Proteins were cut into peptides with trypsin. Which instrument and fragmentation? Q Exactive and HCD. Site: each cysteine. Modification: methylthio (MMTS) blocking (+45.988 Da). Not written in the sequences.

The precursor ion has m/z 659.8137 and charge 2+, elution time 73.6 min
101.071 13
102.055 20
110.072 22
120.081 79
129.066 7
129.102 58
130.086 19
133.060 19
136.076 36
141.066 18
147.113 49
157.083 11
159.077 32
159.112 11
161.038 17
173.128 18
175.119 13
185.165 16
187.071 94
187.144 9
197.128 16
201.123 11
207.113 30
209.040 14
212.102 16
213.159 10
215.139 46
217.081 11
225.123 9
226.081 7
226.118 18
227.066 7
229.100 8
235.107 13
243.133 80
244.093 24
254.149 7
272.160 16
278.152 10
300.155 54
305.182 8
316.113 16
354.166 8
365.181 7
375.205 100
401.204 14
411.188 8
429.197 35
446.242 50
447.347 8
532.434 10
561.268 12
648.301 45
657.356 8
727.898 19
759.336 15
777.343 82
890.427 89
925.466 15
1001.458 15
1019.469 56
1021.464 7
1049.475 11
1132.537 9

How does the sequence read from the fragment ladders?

With a charge of 2+, the precursor at m/z 659.8137 amounts to 1317.613 Da as a neutral molecule.

y ladder (C-terminus first), start = water + proton (19.018):
y1 147.113: +128.095 = K
y2 278.152: +131.039 = M
y3 375.205: +97.053 = P
y4 446.242: +71.037 = A
y5 561.268: +115.026 = D
y6 648.301: +87.033 = S
y7 777.343: +129.042 = E
y8 890.427: +113.084 = L/I
y9 1019.469: +129.042 = E
MH+ exceeds the last y ion by 299.15, corresponding to possibly L/I + W

b fragments, read from the N-terminus, starting with one proton (1.007):
b ion 187.071: +186.064 = possibly W, or A + D, or E + G
b ion 300.155: +113.084 = L/I
b ion 429.197: +129.042 = E

These steps get as far as (186.064 Da)LELESDAPMK, leaving the gaps open. L = Leu or Ile.

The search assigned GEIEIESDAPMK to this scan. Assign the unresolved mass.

186.064 Da is GE, whose residues add up to 186.064.
Peptide mass: 1317.612 Da (calculated).

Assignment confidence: firm, 99%
Fragment matches:
ion	m/z
y3	375.205
b2	187.071
y8	890.427
y7	777.343
EI internal	243.133
y1-H2O	129.102
y9	1019.469
b3	300.155
y4	446.242
y1	147.113
EI-CO internal	215.139
y6	648.301
b4	429.197
a2	159.077
imm E	102.055
y1-NH3	130.086
a3	272.160
y7-H2O	759.336
y9-H2O	1001.458
a4	401.204
y5	561.268
ES internal	217.081
y2	278.152
EI-H2O internal	225.123
b4-H2O	411.188
PM internal	229.100